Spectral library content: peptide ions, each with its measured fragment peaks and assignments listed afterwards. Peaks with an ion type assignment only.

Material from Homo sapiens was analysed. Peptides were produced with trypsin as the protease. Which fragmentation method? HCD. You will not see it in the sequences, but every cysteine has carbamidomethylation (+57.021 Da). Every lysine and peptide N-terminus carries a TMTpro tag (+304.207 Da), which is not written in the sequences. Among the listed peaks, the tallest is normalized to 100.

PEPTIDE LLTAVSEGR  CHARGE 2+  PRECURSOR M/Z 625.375
BEGIN PEAKS
pk 1018.607 12 = b7,
pk 1000.595 8 = b7-H2O,
pk 889.566 15 = b6,
pk 871.555 10 = b6-H2O,
pk 832.449 46 = y8,
pk 802.533 31 = b5,
pk 719.366 25 = y7,
pk 703.464 52 = b4,
pk 685.454 14 = b4-H2O,
pk 632.429 41 = b3,
pk 618.319 18 = y6,
pk 616.368 18 = p-H2O++,
pk 614.417 11 = b3-H2O,
pk 531.380 32 = b2,
pk 448.214 16 = y4,
pk 431.187 12 = y4-NH3,
pk 418.297 54 = b1,
pk 390.302 21 = a1,
pk 361.182 6 = y3,
pk 305.213 46 = cleaved tag,
pk 286.175 6 = int LTA,
pk 268.165 21 = int LTA-H2O,
pk 232.140 100 = y2,
pk 215.113 29 = y2-NH3,
pk 175.119 86 = y1,
pk 158.092 46 = y1-NH3
END PEAKS
Conf.: 0.99